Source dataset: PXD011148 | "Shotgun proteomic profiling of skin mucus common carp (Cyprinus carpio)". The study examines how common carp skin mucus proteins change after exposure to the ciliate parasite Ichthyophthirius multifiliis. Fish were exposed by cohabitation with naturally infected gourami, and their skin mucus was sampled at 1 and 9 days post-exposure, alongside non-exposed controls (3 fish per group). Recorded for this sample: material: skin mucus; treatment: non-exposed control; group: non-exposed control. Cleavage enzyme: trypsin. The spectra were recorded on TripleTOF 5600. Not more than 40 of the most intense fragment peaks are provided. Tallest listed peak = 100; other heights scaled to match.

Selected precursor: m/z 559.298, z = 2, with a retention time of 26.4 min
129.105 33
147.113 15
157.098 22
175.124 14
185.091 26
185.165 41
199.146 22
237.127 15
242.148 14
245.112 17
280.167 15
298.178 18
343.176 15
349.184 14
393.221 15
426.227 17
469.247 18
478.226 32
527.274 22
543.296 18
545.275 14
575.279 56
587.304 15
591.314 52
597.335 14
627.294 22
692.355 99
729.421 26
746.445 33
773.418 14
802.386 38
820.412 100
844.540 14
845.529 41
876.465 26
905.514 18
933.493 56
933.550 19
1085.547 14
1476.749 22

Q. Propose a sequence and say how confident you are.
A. SPLQTLESSR (confident, 99%)

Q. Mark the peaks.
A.
ion	m/z
y3	349.184
y4	478.226
y5	591.314
y6	692.355
y7	820.412
y8	933.493
b2	185.091
b3	298.178
b4	426.227
b5	527.274
b3-H2O	280.167
a2	157.098
internal-LQ	242.148

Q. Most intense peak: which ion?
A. The peak at m/z 820.412 is y7: the last 7 residues (QTLESSR), charge 1+.